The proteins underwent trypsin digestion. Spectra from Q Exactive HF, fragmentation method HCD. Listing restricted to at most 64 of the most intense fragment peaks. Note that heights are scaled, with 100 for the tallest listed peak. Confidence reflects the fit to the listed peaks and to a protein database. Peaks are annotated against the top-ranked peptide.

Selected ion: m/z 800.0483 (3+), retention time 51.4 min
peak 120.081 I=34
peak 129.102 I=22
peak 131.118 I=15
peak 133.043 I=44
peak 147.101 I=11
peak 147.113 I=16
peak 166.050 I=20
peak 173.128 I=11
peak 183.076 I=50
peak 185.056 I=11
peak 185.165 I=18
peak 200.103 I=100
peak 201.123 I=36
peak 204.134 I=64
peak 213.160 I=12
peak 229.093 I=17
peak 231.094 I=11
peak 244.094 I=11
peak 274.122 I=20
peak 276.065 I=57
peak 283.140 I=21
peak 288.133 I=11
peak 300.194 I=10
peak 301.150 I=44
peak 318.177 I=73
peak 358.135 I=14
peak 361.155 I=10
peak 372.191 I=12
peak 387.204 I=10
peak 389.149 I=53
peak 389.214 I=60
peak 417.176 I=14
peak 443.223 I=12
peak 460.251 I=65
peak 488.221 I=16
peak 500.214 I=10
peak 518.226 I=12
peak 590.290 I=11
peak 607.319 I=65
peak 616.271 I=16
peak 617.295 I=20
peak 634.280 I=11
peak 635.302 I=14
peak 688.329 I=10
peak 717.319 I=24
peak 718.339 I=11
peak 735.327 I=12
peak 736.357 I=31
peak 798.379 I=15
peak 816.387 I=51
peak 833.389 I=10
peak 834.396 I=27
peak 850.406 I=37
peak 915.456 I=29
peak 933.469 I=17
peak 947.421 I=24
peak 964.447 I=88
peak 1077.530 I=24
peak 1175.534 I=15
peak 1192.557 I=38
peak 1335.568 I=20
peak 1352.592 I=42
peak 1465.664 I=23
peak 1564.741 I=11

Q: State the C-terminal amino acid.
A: That is lysine (K).

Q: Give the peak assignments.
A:
- 147.113: y1
- 204.134: y2
- 318.177: y3
- 389.214: y4
- 460.251: y5
- 607.319: y6
- 736.357: y7
- 850.406: y8
- 964.447: y9
- 1077.530: y10
- 1192.557: y11
- 1352.592: y12
- 1465.664: y13
- 1564.741: y14
- 200.103: b2
- 301.150: b3
- 634.280: b6
- 735.327: b7
- 834.396: b8
- 933.469: b9
- 129.102: y1-H2O
- 372.191: y4-NH3
- 443.223: y5-NH3
- 590.290: y6-NH3
- 947.421: y9-NH3
- 1175.534: y11-NH3
- 1335.568: y12-NH3
- 183.076: b2-NH3
- 283.140: b3-H2O
- 616.271: b6-H2O
- 717.319: b7-H2O
- 816.387: b8-H2O
- 915.456: b9-H2O
- 173.128: internal TV-CO
- 185.165: internal VL-CO
- 201.123: internal TV
- 213.160: internal VL
- 229.093: internal NN
- 244.094: internal NE
- 274.122: internal LC(cam)
- 276.065: internal C(cam)D
- 300.194: internal TVV
- 358.135: internal NNE
- 389.149: internal LC(cam)D
- 488.221: internal VLC(cam)D
- 120.081: immonium F
- 133.043: immonium C(cam)

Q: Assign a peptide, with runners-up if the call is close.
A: AQTEGFTVVLC(cam)DINNEFAANGK
Confidence: 99%

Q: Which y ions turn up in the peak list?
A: y1, y2, y3, y4, y5, y6, y7, y8, y9, y10, y11, y12, y13 and y14.

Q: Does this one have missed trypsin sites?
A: No, none.